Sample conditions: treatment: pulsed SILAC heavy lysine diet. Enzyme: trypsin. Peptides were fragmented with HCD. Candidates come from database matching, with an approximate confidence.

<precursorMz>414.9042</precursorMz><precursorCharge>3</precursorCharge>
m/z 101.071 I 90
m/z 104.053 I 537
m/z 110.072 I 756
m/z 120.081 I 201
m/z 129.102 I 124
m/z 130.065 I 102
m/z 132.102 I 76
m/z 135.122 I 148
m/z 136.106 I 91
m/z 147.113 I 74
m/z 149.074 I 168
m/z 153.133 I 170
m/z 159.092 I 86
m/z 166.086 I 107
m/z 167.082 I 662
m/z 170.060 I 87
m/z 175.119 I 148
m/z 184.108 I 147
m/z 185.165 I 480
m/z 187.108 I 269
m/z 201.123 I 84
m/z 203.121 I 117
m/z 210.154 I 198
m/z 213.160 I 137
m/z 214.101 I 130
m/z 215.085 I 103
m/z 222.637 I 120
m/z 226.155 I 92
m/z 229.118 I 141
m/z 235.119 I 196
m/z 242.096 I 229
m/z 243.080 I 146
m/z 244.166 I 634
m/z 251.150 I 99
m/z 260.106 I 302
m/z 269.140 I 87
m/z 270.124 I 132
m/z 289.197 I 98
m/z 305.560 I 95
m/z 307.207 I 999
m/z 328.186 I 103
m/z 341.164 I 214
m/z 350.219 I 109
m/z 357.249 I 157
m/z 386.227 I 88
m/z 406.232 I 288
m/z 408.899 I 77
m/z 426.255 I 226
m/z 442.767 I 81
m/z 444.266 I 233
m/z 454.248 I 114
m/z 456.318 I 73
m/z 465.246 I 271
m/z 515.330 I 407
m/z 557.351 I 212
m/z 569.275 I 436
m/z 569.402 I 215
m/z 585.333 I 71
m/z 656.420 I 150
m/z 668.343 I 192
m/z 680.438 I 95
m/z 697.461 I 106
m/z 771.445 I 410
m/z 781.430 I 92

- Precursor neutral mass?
  The m/z less the proton mass (1.00728), all multiplied by 3, is 1241.691 Da.

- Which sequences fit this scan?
  QMVIDVLHPGK[Label:13C(6)]
Confidence in the match: 99%

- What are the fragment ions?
  153.13 [y1]; 210.15 [y2]; 307.21 [y3]; 444.27 [y4]; 222.64 [y4++]; 557.35 [y5]; 656.42 [y6]; 771.45 [y7]; 386.23 [y7++]; 442.77 [y8++]; 260.11 [b2]; 135.12 [y1-H2O]; 136.11 [y1-NH3]; 289.20 [y3-H2O]; 426.26 [y4-H2O]; 242.10 [b2-H2O]; 243.08 [b2-NH3]; 341.16 [b3-H2O]; 454.25 [b4-H2O]; 569.28 [b5-H2O]; 668.34 [b6-H2O]; 781.43 [b7-H2O]; 101.07 [a1]; 408.90 [precursor-H2O+++]; 185.17 [int(VI-CO)]; 201.12 [int(ID-CO)]; 213.16 [int(VI)]; 229.12 [int(ID)]; 235.12 [int(HP)]; 251.15 [int(LH)]; 328.19 [int(VID)]; 350.22 [int(VLH)]; 465.25 [int(DVLH)]; 104.05 [Imm-M]; 110.07 [Imm-H]

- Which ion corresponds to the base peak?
  You are looking at y3 at m/z 307.207, which corresponds to the last 3 residues (PGK), charge 1+.